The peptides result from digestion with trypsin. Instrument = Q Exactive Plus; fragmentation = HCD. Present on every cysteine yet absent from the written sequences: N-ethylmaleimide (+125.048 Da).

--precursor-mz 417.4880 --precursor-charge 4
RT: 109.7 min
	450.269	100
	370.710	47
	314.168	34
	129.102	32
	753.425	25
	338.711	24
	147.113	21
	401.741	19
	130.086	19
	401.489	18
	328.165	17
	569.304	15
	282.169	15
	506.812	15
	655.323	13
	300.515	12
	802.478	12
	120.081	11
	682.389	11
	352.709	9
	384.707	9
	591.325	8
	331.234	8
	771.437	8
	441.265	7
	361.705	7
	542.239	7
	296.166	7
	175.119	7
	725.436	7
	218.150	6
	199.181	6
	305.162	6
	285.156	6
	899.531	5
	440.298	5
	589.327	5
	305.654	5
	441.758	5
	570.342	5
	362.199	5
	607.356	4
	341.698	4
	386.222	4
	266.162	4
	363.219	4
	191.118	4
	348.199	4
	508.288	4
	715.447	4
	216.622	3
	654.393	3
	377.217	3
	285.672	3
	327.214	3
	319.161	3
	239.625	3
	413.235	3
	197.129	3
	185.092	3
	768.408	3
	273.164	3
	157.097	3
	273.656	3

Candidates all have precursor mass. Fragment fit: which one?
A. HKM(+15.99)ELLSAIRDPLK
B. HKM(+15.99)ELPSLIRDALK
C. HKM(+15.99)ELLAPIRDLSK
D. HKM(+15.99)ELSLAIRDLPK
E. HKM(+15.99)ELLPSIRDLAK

Option E, HKM(+15.99)ELLPSIRDLAK. The b and y ion matches total 11 for A, 8 for B, 11 for C, 6 for D and 16 for E.

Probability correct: 99%
Identified fragments:
- 450.27: y8++
- 129.10: y1-H2O
- 147.11: y1
- 401.74: y7++
- 130.09: y1-NH3
- 401.49: prec-CH4SO++++
- 328.17: b5++
- 569.30: internal PSIRD
- 506.81: y9++
- 655.32: b5
- 300.52: y8+++
- 802.48: y7
- 682.39: internal PSIRDL
- 384.71: b6++
- 591.33: b5-CH4SO
- 331.23: y3
- 441.27: y8-H2O++
- 542.24: b4
- 218.15: y2
- 899.53: y8
- 441.76: y8-NH3++
- 266.16: b2
- 715.45: y6
- 319.16: b5-H2O++
- 413.24: prec-NH3++++
- 185.09: internal PS
- 768.41: b6
- 157.10: internal PS-CO